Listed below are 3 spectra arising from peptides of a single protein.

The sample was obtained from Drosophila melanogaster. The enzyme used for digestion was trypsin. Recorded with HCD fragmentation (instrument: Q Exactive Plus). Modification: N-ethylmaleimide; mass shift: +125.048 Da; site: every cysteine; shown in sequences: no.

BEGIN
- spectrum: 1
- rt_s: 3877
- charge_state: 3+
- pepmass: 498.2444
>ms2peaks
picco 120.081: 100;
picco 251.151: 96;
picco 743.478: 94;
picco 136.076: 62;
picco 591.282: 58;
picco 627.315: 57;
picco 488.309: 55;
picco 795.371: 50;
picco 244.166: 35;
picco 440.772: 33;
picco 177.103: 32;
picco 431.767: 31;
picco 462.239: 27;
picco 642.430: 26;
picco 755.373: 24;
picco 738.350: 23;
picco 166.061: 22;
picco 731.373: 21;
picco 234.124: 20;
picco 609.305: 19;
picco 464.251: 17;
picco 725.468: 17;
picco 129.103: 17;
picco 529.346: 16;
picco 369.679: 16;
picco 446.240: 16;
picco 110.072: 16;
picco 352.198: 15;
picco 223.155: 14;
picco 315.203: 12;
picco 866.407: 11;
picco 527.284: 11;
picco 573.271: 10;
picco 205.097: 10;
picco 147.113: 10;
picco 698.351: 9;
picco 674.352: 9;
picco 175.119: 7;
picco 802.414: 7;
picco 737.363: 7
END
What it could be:
- KTFSYAGFEM[Oxidation]APK (confidence 99%)
Peaks accounted for: 120.081 F immonium | 129.103 y1-H2O | 136.076 Y immonium | 147.113 y1 | 177.103 int(GF-CO) | 205.097 int(GF) | 244.166 y2 | 315.203 y3 | 369.679 y6++ | 446.240 b4-H2O | 462.239 y4 | 464.251 b4 | 527.284 y5-CH4SO | 573.271 y5-H2O | 591.282 y5 | 609.305 b5-H2O | 627.315 b5 | 674.352 y6-CH4SO | 698.351 b6 | 731.373 y7-CH4SO | 737.363 b7-H2O | 738.350 y6 | 755.373 b7 | 795.371 y7 | 802.414 y8-CH4SO | 866.407 y8
Likely interfering peptide: LHTLGLLAR (2+), giving 175.119 y1 | 251.151 b2 | 352.198 b3 | 529.346 y5 | 642.430 y6 | 743.478 y7

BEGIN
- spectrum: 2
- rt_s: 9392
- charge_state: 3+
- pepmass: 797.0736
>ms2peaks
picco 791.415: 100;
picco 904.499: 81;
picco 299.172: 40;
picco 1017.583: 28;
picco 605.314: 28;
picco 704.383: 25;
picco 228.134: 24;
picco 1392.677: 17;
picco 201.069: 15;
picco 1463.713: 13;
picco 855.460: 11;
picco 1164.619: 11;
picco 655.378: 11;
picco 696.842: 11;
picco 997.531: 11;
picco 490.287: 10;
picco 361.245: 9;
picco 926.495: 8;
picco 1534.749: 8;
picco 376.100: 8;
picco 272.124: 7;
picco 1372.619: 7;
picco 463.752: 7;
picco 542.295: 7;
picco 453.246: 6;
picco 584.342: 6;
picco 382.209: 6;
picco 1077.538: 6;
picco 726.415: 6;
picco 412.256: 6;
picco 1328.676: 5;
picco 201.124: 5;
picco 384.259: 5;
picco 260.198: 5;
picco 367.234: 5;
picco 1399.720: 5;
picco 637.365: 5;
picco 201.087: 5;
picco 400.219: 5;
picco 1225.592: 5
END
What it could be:
- INALTAAAEAACM[Oxidation]ILSVDETIK (confidence 99%)
Peaks accounted for: 201.087 int(AE) | 201.124 int(LS) | 228.134 b2 | 260.198 y2 | 272.124 int(AAE) | 299.172 b3 | 361.245 y3 | 376.100 int(CM[Oxidation]) | 384.259 a4 | 400.219 int(NALT) | 412.256 b4 | 490.287 y4 | 584.342 b6 | 605.314 y5 | 637.365 b7-H2O | 655.378 b7 | 696.842 y11++ | 704.383 y6 | 726.415 b8 | 791.415 y7 | 855.460 b9 | 904.499 y8 | 926.495 b10 | 997.531 b11 | 1017.583 y9 | 1164.619 y10 | 1225.592 b12 | 1328.676 y11-CH4SO | 1372.619 b13 | 1392.677 y11 | 1399.720 y12-CH4SO | 1463.713 y12 | 1534.749 y13

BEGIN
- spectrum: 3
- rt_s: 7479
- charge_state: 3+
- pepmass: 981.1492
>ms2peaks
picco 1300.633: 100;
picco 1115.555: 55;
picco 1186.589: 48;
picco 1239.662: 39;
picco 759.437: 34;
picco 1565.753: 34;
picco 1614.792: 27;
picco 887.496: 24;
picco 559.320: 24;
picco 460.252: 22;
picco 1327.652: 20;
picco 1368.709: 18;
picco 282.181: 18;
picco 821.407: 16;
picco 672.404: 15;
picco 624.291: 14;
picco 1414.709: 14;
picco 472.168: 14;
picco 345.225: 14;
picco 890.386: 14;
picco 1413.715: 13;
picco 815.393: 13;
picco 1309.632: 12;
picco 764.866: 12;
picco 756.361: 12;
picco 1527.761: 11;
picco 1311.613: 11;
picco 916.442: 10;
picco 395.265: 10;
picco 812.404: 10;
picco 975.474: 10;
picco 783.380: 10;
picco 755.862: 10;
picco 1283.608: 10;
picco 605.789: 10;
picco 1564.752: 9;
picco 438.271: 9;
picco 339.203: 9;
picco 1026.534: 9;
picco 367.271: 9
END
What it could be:
- EGTDSSQGKPQLVSNINACQSIVDAVR (confidence 99%)
Peaks accounted for: 339.203 int(PQL) | 345.225 y3 | 438.271 int(PQLV) | 460.252 y4 | 472.168 b5-H2O | 559.320 y5 | 605.789 b12-H2O++ | 672.404 y6 | 755.862 b15-H2O++ | 756.361 b15-H2O++ iso1 | 759.437 y7 | 764.866 b15++ | 812.404 b16-H2O++ | 821.407 b16++ | 887.496 y8 | 890.386 b9 | 975.474 prec-NH3+++ | 1026.534 y18++ | 1115.555 y9 | 1186.589 y10 | 1283.608 y11-NH3 | 1300.633 y11 | 1309.632 b13-H2O | 1327.652 b13 | 1413.715 y12 | 1414.709 y12 iso1 | 1527.761 y13 | 1614.792 y14

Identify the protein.
T-complex protein 1 subunit eta (CCT7, Q9VHL2).

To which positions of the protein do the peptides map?
EGTDSSQGKPQLVSNINACQSIVDAVR (10-36), KTFSYAGFEMAPK (217-229), INALTAAAEAACMILSVDETIK (499-520).

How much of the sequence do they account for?
Coverage: 62 of 544 residues, 11%.